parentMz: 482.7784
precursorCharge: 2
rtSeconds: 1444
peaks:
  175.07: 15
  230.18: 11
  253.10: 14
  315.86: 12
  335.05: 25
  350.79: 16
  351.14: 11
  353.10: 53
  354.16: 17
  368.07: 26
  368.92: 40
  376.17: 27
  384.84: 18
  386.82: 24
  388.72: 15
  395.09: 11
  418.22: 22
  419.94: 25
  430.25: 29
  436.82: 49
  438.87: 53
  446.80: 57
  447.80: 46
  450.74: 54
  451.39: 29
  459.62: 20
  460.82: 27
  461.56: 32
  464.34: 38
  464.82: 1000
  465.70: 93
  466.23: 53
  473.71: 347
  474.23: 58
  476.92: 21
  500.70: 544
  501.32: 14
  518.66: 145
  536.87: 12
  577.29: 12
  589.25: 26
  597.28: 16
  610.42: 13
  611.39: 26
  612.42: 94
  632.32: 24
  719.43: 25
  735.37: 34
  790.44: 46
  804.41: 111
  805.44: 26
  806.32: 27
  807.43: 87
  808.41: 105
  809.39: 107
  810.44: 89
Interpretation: [TMTpro]-AAGGASAR
Estimated confidence: 99%
Molecular formula: C33[13C]7H70N12[15N]2O13 | Calculated monoisotopic mass: 963.5422 Da | Intensity explained: 14% | Bonds covered: 3 of 7 | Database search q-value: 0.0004 | From protein: Transcriptional regulator, TetR family (KY5_1372, A0A291Q3Q0) | Protein positions: 76-83 | Species: Streptomyces formicae | Observed mass: 963.542 Da
Assigned peaks: 518.66: y6, 719.43: b6, 790.44: b7, 473.71: parent-18^2

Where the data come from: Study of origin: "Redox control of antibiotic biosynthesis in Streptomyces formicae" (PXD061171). Taxon: Streptomyces formicae. Sample details: material: whole-cell biomass; medium: SFM agar; time: 5 days growth. Peptides were produced with trypsin as the protease. Setup: Orbitrap Eclipse, CID. Expect fragment mass errors of up to 0.5 m/z.